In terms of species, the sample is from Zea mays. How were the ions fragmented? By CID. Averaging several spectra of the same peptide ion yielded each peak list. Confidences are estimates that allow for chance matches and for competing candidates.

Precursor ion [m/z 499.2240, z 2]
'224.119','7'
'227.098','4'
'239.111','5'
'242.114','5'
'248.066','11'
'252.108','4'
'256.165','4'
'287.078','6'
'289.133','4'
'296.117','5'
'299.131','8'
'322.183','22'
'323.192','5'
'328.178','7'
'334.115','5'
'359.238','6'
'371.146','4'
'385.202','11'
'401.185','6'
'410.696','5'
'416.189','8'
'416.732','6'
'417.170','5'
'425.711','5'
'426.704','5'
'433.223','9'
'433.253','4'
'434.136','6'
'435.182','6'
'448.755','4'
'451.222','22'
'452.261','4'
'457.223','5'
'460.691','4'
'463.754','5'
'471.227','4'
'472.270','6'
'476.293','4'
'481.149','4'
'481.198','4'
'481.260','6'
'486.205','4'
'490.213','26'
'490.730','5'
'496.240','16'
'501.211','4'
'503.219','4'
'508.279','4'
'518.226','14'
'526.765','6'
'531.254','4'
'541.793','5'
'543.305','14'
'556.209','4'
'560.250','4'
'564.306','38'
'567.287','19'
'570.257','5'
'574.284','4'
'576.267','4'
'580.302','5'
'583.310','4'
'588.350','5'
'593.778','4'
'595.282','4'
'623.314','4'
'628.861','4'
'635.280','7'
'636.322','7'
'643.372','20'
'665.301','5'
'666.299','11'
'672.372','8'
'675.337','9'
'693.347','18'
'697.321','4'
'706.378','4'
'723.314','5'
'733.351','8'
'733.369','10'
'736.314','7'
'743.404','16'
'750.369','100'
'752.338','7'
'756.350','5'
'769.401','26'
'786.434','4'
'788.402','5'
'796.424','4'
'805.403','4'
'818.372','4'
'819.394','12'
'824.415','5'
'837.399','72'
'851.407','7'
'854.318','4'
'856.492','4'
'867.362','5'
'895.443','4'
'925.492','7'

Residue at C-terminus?
Arginine (R)

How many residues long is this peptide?
Number of residues: 8.

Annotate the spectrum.
y2 (322.183) | y3 (451.222) | y4 (564.306) | y5 (693.347) | y6 (750.369) | y7 (837.399) | b2 (248.066) | y5-H2O (675.337) | y7-H2O (819.394) | b3-H2O (287.078) | prec-H2O 2+ (490.213) | y2 M+1 (323.192)

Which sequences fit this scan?
C[+57.0215]SGELEFR
Chance of being right: 99%